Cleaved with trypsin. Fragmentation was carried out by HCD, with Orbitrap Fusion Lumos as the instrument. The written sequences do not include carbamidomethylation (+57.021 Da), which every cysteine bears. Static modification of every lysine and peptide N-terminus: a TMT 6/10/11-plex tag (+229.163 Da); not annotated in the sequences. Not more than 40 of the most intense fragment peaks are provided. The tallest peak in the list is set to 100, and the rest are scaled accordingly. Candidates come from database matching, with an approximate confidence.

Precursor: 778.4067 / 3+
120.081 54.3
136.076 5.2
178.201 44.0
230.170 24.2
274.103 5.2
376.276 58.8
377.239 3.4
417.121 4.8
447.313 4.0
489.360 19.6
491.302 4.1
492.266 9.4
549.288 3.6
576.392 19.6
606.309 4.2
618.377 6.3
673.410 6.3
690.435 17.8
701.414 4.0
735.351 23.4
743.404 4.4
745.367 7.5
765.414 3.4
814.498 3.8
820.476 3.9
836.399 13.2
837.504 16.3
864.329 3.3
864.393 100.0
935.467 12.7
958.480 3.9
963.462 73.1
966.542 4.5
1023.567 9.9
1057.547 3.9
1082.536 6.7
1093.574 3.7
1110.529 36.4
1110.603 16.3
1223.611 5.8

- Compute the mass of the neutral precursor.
  2332.198 Da = 3 × (m/z − 1.00728).

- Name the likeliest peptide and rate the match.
  FDGGEEVFLSGEFNSLK
Confidence in the match: 99%

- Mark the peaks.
  b(6) 864.393 | b(7) 963.462 | y(1) 376.276 | F immonium 120.081 | b(8) 1110.529 | tag ion 230.170 | b(5) 735.351 | y(3) 576.392 | y(2) 489.360 | y(4) 690.435 | y(5) 837.504 | y(8) 1110.603 | a(6) 836.399 | a(7) 935.467 | y(7) 1023.567 | b(2) 492.266 | a(8) 1082.536 | y(4)-NH3 673.410 | b(9) 1223.611 | int(SGE) 274.103 | y(6) 966.542 | b(4) 606.309 | y(5)-NH3 820.476 | y(8)-NH3 1093.574 | b(3) 549.288 | b(1) 377.239

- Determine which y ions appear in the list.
  y1, y2, y3, y4, y5, y6, y7 and y8.

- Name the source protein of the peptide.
  2,4-dienoyl-CoA reductase [(3E)-enoyl-CoA-producing], mitochondrial (Decr1, Q9CQ62), residues 299 to 315.

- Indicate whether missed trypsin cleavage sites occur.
  Missed sites: 0.